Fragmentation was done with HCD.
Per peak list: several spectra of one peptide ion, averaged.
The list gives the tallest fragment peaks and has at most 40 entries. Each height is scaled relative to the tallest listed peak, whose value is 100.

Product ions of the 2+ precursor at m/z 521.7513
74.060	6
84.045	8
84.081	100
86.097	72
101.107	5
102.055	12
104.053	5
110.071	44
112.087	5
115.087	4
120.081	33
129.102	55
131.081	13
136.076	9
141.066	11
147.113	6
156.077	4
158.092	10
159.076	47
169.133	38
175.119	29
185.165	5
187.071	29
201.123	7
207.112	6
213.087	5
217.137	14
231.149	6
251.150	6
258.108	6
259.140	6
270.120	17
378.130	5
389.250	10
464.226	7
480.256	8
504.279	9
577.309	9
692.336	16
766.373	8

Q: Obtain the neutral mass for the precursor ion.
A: 1041.488 Da [(m/z − 1.00728) × 2].

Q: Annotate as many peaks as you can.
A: 86.097 [imm L/I], 110.071 [imm H], 120.081 [imm F], 159.076 [a2], 187.071 [b2], 258.108 [b3], 270.120 [y2], 480.256 [y4]

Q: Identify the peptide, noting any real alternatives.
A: DAASFAPLHN [secure, 99%]

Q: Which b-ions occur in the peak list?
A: b2 and b3.

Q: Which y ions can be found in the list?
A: y2 and y4.

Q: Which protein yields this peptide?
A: Acetate kinase (ackA, P0A6A3), residues 115 to 124.